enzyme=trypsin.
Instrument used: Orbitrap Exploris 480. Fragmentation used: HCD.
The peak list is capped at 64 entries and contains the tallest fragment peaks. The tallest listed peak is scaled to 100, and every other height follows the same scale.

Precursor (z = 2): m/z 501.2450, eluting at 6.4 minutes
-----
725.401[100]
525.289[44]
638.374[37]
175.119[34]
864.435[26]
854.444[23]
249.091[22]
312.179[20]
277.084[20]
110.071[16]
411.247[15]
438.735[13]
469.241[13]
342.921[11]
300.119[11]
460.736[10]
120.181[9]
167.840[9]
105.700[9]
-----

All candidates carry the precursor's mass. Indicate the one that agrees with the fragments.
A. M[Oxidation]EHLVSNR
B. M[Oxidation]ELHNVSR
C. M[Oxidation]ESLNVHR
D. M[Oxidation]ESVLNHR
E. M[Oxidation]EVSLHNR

Answer: C
Matched b and y ions by option: 4 for A, 4 for B, 8 for C, 6 for D and 4 for E.

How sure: 0.99
Assigned peaks: 725.40 is y6 | 525.29 is y4 | 638.37 is y5 | 175.12 is y1 | 854.44 is y7 | 249.09 is a2 | 312.18 is y2 | 277.08 is b2 | 110.07 is immonium H | 411.25 is y3 | 300.12 is b3-64